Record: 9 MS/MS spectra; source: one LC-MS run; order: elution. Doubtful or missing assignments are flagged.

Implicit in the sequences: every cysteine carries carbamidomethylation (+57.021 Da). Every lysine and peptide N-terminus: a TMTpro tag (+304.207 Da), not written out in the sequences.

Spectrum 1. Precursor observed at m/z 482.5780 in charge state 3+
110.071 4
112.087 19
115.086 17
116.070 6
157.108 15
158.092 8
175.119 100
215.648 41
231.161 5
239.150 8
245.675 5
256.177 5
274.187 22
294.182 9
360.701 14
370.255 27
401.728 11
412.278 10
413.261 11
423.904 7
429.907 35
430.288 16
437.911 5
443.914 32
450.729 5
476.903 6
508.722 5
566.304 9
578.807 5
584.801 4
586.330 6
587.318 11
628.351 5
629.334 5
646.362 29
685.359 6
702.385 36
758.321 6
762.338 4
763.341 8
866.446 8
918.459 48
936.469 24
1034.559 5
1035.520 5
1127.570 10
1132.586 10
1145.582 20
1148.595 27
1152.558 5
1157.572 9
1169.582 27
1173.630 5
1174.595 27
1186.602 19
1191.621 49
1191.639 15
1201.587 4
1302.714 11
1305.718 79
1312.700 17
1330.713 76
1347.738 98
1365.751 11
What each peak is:
Imm-R-NH3 112.087
y1-H2O 157.108
y1-NH3 158.092
y1 175.119
y3 2+ 215.648
b1 2+ 231.161
b3-H3PO4 2+ 294.182
y3-H2O 412.278
y3-NH3 413.261
y3 430.288
prec-NH3 3+ 476.903
b6 2+ 508.722
b8-H3PO4 2+ 587.318
y5-H2O 628.351
y5-NH3 629.334
y5 646.362
b4-H3PO4 702.385
b6-H3PO4 918.459
b8-H3PO4 1173.630
Match: RGS(ph)DTDVRR (0.98)
Protein: Rho-associated protein kinase 2 (Rock2, Q62868)
Residues: 1050-1058
Observed mass: 1444.712 Da

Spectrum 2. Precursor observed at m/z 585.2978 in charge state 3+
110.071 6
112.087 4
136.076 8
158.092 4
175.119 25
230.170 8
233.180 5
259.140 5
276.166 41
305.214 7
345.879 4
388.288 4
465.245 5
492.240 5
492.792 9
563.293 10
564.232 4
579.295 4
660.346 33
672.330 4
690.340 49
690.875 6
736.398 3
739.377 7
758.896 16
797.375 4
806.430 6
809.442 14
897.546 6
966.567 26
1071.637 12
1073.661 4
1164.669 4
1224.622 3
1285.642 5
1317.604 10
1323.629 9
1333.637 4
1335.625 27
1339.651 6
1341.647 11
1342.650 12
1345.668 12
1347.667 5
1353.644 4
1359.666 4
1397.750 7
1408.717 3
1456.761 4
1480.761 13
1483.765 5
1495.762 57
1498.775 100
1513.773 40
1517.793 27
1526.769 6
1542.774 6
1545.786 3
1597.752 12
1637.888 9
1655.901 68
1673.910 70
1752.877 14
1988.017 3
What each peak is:
Imm-R-NH3 112.087
y1-NH3 158.092
y1 175.119
y2-NH3 259.140
y2 276.166
intact tag 305.214
b1 465.245
y4 492.240
prec-H2O 3+ 579.295
y6-H2O 672.330
y6 690.340
b7-H3PO4 2+ 690.875
b2 897.546
b3-H3PO4 966.567
b5-H3PO4 1164.669
Match: CKS(ph)PTSETR (0.98)
Protein: Syntaxin binding protein 5L (Stxbp5l, A0ABK0LAB9)
Residues: 743-751
Observed mass: 1752.872 Da

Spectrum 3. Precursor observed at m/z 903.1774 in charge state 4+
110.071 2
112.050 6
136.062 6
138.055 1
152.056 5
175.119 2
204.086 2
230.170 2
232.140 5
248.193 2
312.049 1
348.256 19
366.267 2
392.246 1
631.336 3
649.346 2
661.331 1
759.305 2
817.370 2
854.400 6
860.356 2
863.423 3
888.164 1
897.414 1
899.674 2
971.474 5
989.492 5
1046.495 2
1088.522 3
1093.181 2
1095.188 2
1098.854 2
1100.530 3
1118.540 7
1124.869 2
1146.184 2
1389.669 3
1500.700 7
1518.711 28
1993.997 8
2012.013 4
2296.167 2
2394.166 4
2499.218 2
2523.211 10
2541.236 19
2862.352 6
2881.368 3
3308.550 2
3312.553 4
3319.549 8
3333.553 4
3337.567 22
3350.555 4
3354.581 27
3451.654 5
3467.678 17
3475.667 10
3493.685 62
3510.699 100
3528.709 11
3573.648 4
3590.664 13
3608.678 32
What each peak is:
y1 175.119
y2 232.140
a1 348.256
b4-H3PO4 631.336
y15 2+ 817.370
b7-H3PO4 971.474
y10 989.492
b17 2+ 1046.495
y11-H2O 1100.530
y11 1118.540
y13 1389.669
y14-H2O 1500.700
y14 1518.711
b17-H3PO4 1993.997
b20-H3PO4 2394.166
b21-H3PO4 2523.211
y24 2541.236
y27 2881.368
b30-H3PO4 3337.567
Match: AGS(ph)EPQDGATTPRPARDERDELATQTGGEGR (0.70) or AGSEPQDGATT(ph)PRPARDERDELATQTGGEGR (0.15) or AGSEPQDGAT(ph)TPRPARDERDELATQTGGEGR (0.05)
The site of the modification is ambiguous.
Protein: RNA binding protein fox-1 homolog 1 (Rbfox1, A0A8I5ZK82)
Residues: 40-70
Observed mass: 3608.680 Da

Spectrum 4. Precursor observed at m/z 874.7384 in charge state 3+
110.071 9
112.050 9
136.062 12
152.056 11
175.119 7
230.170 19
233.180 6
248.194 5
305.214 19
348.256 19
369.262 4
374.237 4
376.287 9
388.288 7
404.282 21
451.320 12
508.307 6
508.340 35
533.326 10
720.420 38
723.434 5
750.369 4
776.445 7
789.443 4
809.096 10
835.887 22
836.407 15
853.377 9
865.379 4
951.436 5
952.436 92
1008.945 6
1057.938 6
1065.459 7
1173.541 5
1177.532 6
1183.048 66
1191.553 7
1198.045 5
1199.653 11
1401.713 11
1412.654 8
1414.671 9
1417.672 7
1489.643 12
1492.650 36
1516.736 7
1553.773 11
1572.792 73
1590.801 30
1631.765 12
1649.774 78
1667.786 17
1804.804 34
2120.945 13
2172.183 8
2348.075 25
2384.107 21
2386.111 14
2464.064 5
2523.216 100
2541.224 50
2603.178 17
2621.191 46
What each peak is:
intact tag 305.214
a1 376.287
b1 404.282
y1 451.320
y2 508.340
b2 533.326
y4 720.420
b4 750.369
y5-H3PO4 789.443
y12 2+ 835.887
b15-H3PO4 2+ 951.436
b6 952.436
b16-H3PO4 2+ 1008.945
b16 2+ 1057.938
y12-H3PO4 1572.792
b14-H3PO4 1804.804
y17-H3PO4 2120.945
Match: VECGSDPEENSARS(ph)PDGK (0.95)
Protein: Thyroid hormone receptor alpha (Thra, P63059)
Residues: 8-25
Observed mass: 2621.193 Da

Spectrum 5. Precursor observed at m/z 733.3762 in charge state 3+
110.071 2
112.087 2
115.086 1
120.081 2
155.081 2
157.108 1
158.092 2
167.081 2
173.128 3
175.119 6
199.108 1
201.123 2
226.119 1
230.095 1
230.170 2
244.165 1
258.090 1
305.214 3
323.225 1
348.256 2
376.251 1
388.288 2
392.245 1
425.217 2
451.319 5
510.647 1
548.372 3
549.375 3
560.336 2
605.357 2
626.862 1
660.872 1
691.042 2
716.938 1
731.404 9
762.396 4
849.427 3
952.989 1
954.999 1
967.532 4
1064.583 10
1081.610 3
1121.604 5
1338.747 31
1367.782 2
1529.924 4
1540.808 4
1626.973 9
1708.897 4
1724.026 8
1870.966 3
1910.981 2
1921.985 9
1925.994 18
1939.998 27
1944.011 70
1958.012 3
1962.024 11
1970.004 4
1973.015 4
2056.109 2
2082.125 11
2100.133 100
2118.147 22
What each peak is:
Imm-R-NH3 112.087
y1-H2O 157.108
y1-NH3 158.092
y1 175.119
intact tag 305.214
b1 392.245
b3-H3PO4 560.336
y13-H2O 2+ 660.872
y7 731.404
b5-H3PO4 762.396
b6-H3PO4 849.427
y9-NH3 967.532
y10-NH3 1064.583
y10 1081.610
y11-NH3 1121.604
y13 1338.747
y15 1540.808
y17-H3PO4 1708.897
Match: SVS(ph)SDSLGPPRPALTSSR (0.65) or SVSSDS(ph)LGPPRPALTSSR (0.15) or SVSS(ph)DSLGPPRPALTSSR (0.05)
The site of the modification is ambiguous.
Protein: Calmodulin regulated spectrin-associated protein family, member 3 (Camsap3, A0A8I6AHT4)
Residues: 457-474
Observed mass: 2197.107 Da

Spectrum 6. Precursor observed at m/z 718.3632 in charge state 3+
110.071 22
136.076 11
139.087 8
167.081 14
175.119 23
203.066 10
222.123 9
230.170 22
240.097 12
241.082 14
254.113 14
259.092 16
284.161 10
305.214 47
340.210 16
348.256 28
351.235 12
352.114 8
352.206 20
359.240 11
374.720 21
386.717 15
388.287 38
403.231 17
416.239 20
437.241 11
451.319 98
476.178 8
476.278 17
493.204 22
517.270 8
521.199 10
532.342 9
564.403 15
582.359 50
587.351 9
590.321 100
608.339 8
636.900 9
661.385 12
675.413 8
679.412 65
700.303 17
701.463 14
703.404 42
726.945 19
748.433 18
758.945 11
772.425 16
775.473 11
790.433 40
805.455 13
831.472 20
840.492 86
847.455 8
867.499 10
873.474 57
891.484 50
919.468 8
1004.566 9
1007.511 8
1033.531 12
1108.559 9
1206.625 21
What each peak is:
int. SD 203.066
intact tag 305.214
y3 2+ 340.210
y4-H3PO4 2+ 374.720
y1 451.319
b2 476.278
y2 582.359
b3 590.321
a4 675.413
y3 679.412
b4 703.404
y4-H3PO4 748.433
b5-H2O 772.425
b5 790.433
b6-H2O 873.474
b6 891.484
b7 1004.566
b9 1206.625
Match: GNNLSTISDTS(ph)PMK (0.98)
Observed mass: 2152.068 Da

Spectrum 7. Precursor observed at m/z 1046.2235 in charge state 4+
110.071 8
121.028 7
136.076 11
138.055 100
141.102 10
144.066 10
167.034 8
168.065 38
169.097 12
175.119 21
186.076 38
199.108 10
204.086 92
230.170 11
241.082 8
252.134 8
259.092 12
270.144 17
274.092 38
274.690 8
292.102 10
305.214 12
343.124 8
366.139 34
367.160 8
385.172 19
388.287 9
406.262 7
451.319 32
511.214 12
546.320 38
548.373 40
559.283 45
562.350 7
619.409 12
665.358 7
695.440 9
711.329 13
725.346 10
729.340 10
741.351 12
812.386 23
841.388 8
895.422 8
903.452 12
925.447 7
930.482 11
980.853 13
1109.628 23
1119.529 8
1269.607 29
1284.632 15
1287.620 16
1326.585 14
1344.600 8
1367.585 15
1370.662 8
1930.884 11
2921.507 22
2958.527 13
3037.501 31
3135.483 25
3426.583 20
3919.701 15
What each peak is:
y1 175.119
int. PAT-H2O 252.134
int. PAT 270.144
intact tag 305.214
int. PATD 385.172
b3-H3PO4 546.320
y5 559.283
b4 741.351
b5 812.386
b6-H2O 895.422
y9 903.452
b7-H3PO4 930.482
y11 1119.529
y13-H2O 1269.607
y13 1287.620
b11-H2O 1326.585
b11 1344.600
y14-H3PO4 1370.662
Match: SAT(ph)PATDGSATPATDGSVTPATDGSIT(ph)PATDGSVTPATDR (0.55) or SAT(ph)PATDGSATPATDGSVTPATDGSITPAT(ph)DGSVTPATDR (0.05) or S(ph)ATPATDGSATPATDGSVTPATDGSIT(ph)PATDGSVTPATDR (0.05) or SAT(ph)PATDGSATPATDGSVT(ph)PATDGSITPATDGSVTPATDR (0.05)
The site of the modification is ambiguous.
Observed mass: 4180.865 Da

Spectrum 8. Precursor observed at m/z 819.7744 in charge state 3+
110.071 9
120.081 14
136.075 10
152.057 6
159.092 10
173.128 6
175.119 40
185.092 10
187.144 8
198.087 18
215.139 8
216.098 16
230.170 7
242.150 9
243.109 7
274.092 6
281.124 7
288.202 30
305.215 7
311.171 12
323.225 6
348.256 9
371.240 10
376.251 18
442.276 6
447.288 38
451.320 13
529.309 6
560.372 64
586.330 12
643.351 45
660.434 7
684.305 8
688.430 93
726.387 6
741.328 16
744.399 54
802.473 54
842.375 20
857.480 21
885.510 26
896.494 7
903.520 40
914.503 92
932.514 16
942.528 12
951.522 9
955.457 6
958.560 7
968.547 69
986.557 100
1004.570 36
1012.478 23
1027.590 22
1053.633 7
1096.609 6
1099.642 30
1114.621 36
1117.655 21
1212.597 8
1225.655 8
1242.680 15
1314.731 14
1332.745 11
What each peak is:
y1 175.119
int. TL-CO 187.144
int. NT-H2O 198.087
int. TL 215.139
int. NT 216.098
int. LQ 242.150
int. QN 243.109
y2 288.202
intact tag 305.215
a1 348.256
y3-H3PO4 371.240
b1 376.251
y4-H3PO4 442.276
b2 447.288
y5-H3PO4 529.309
b3 560.372
y6-H3PO4 586.330
y7-H3PO4 643.351
a4 660.434
y6 684.305
b4 688.430
y7 741.328
y8-H3PO4 744.399
b5 802.473
y8 842.375
y9-H3PO4 857.480
b6-H2O 885.510
b6 903.520
y10-H3PO4 914.503
y9 955.457
b7-H2O 986.557
b7 1004.570
y10 1012.478
y11-H3PO4 1027.590
b8-H2O 1099.642
y12-H3PO4 1114.621
b8 1117.655
y12 1212.597
y13-H3PO4 1242.680
b10-H2O 1314.731
b10 1332.745
Match: AALQNTTLQSLGLTGGSAT(ph)IR (0.95)
Protein: Tether containing UBX domain for GLUT4 (Aspscr1, A6HLH6)
Residues: 149-169
Observed mass: 2456.301 Da

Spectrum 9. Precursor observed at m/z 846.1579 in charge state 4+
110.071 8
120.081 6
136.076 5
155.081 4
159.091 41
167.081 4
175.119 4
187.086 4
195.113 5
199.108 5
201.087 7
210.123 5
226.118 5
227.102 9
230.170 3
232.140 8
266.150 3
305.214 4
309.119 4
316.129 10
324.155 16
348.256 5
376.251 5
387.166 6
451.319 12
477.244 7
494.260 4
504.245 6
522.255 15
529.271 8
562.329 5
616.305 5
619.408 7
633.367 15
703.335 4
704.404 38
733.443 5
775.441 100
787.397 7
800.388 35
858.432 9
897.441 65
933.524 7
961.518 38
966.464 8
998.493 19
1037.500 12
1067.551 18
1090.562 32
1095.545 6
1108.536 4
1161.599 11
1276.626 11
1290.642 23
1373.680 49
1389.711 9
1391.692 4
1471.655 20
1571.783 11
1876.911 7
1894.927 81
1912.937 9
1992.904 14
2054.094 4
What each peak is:
Imm-W 159.091
y1 175.119
int. PP 195.113
int. PT 199.108
int. EA 201.087
int. PE 227.102
y2 232.140
int. PPA 266.150
intact tag 305.214
int. WE 316.129
int. PPE 324.155
a1 348.256
b1 376.251
int. AWE 387.166
int. PPEPT 522.255
y5 529.271
b2 562.329
y6 616.305
b3 633.367
y7 703.335
b4 704.404
b5 775.441
y8 800.388
y9 897.441
a6 933.524
b6 961.518
y10-H3PO4 966.464
y11-H3PO4 1037.500
b7 1090.562
y12-H3PO4 1108.536
b8 1161.599
y14-H3PO4 1276.626
b9 1290.642
y15-H3PO4 1373.680
b10 1389.711
y15 1471.655
y17-H3PO4 1571.783
y20-H3PO4 1894.927
y20 1992.904
Match: AWAAAWEAEVPPEPTPPAAAS(ph)PPSSPAEGR (0.99)
Protein: Dishevelled-binding antagonist of beta-catenin 3 (Dact3, M0R4J7)
Residues: 361-390
Observed mass: 3380.602 Da

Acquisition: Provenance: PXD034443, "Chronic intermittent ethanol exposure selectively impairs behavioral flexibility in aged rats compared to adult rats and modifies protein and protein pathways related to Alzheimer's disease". Biological source: Rattus norvegicus. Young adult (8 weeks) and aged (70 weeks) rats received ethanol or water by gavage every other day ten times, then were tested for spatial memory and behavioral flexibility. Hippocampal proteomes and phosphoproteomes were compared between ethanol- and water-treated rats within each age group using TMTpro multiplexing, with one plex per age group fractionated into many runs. Experimental condition: material: hippocampus; time: aged (70 weeks old at start); extract: phosphopeptide enrichment; tmt mix: ethanol gavage and water gavage rats; fraction: 11. Proteins were proteolysed with trypsin. Acquisition was done on Q Exactive HF.